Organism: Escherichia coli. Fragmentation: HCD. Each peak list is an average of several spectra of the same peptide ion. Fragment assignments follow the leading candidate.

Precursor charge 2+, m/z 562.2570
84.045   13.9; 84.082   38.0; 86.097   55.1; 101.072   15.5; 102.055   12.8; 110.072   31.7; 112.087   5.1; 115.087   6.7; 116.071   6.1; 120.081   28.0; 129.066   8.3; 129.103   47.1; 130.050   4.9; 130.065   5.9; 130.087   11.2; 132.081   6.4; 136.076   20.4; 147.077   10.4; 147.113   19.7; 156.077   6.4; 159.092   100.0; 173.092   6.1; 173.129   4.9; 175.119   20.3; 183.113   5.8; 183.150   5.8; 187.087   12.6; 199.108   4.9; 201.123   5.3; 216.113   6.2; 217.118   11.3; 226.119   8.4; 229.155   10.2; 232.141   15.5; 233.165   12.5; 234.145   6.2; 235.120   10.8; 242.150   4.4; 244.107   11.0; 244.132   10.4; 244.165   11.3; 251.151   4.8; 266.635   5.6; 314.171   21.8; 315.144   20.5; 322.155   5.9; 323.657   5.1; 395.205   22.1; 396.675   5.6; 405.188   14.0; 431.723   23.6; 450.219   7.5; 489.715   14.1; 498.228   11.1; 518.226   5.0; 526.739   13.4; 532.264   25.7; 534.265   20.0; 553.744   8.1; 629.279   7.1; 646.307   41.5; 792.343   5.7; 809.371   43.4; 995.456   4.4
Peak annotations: 175.119 is y1; 232.141 is y2; 395.205 is y3; 532.264 is y4; 266.635 is y4²⁺; 646.307 is y5; 323.657 is y5²⁺; 809.371 is y6; 405.188 is y6²⁺; 995.456 is y7; 498.228 is y7²⁺; 526.739 is y8²⁺; 129.066 is b2; 315.144 is b3; 629.279 is y5-NH3; 792.343 is y6-NH3; 396.675 is y6-NH3²⁺; 489.715 is y7-NH3²⁺; 518.226 is y8-NH3²⁺; 101.072 is a2; 553.744 is p-NH3²⁺; 216.113 is int. GW-CO; 244.107 is int. GW; 110.072 is imm H; 112.087 is imm R-NH3; 136.076 is imm Y; 159.092 is imm W
Candidates, best first:
1) AGWYNHYGR (99%)
Calculated mass: 1122.4995 Da | Intensity explained: 50% | Bond coverage: 8 of 8 | Source protein: Membrane-bound lytic murein transglycosylase A (mltA, P0A935) | Species: Escherichia coli | Order taken from the database: none